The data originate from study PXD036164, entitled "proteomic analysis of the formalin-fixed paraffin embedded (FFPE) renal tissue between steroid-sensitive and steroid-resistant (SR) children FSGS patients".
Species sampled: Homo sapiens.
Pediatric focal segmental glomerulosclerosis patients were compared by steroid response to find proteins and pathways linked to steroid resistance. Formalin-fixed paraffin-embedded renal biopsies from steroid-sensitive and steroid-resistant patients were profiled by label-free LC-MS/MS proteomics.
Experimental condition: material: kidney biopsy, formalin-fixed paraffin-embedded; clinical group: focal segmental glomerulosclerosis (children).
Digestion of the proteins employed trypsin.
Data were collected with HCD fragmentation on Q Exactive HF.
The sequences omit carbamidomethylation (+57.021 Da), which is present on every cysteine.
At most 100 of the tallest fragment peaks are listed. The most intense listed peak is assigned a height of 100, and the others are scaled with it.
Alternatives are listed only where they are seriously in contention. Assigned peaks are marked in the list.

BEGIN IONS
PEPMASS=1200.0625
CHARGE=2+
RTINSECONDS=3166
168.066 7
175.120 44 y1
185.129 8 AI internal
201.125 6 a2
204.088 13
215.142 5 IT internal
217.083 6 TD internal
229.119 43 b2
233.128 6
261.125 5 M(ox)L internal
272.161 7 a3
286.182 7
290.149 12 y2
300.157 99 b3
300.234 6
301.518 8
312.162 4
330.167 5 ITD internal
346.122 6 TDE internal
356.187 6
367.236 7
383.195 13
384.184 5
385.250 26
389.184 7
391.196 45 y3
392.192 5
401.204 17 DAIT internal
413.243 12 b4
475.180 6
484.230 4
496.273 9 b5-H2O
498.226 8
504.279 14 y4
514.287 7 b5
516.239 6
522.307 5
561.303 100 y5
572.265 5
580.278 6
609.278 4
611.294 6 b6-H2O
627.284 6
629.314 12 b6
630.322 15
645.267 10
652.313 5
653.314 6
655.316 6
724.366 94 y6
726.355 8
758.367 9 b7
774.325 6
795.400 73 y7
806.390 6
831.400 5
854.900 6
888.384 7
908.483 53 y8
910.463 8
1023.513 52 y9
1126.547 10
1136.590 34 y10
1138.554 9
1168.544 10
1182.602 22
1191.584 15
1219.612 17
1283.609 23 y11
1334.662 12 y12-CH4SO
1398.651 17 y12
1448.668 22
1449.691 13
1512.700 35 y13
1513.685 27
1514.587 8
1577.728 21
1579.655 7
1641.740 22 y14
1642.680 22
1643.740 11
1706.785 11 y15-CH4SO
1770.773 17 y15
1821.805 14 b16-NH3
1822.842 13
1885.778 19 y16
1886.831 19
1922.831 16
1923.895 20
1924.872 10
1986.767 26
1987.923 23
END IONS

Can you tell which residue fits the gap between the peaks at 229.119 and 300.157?
With a residue mass of 71.037, alanine (A) matches the gap of 71.038.

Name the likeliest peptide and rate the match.
LDAITDEENDM(ox)LDLAYGLTDR (confidence 99%)

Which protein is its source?
Adrenodoxin, mitochondrial (FDX1, P10109), residues 127 to 147.

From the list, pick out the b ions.
b2, b3, b4, b5, b6 and b7.

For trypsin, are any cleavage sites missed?
No missed cleavages.